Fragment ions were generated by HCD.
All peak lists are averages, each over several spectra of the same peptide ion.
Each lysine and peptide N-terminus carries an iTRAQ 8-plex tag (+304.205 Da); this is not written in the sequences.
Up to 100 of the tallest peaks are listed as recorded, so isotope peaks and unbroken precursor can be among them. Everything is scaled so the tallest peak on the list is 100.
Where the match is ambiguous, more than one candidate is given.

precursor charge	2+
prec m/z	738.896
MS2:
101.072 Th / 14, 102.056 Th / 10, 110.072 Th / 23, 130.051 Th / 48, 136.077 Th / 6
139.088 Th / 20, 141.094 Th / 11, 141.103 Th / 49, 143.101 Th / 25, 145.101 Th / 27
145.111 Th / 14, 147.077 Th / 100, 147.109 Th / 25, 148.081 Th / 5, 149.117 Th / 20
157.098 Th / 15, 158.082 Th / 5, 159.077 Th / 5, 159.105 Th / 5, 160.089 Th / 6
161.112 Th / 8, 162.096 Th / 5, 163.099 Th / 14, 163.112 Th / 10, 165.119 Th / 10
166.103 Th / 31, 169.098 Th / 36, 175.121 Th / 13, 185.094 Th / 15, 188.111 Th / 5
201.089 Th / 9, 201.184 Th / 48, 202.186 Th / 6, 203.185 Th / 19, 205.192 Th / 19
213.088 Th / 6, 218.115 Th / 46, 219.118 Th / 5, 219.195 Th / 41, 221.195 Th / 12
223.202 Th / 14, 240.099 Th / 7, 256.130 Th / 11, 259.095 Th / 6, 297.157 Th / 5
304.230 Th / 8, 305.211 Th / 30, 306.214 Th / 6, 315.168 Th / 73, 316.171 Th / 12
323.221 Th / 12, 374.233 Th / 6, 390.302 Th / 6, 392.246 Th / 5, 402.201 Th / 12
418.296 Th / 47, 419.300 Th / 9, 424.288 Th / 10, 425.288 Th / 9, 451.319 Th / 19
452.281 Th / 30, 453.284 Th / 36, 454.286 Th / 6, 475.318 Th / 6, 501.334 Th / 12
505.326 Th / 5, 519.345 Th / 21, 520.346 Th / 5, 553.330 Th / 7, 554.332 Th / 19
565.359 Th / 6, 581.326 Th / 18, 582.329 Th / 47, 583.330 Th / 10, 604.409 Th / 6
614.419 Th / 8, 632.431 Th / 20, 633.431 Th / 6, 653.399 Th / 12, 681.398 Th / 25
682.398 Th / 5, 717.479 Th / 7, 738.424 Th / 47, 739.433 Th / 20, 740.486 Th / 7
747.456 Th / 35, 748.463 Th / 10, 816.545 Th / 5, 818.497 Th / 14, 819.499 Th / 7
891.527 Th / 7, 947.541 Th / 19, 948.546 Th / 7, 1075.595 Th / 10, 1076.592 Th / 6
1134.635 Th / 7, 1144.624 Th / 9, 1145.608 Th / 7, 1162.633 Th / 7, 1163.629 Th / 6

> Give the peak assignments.
147.077: y1
218.115: y2
315.168: y3
402.201: y4
418.296: b1
519.345: b2
632.431: b3
747.456: b4
818.497: b5
947.541: b6
1075.595: b7
1162.633: b8
130.051: y1-NH3
201.089: y2-NH3
297.157: y3-H2O
501.334: b2-H2O
614.419: b3-H2O
1144.624: b8-H2O
1145.608: b8-NH3
390.302: a1
1134.635: a8
256.130: int SPA
101.072: immonium Q
102.056: immonium E
305.211: tag ion
148.081: y1 isotope
219.118: y2 isotope
306.214: tag ion isotope
316.171: y3 isotope
419.300: b1 isotope
520.346: b2 isotope
633.431: b3 isotope
748.463: b4 isotope
819.499: b5 isotope
948.546: b6 isotope
1076.592: b7 isotope
1163.629: b8 isotope

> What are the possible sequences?
- LTLN[Deamidated]AEQSPAQ: 99%

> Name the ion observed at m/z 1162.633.
m/z 1162.633 = b8; the first 8 residues (LTLNAEQS), charge 1+.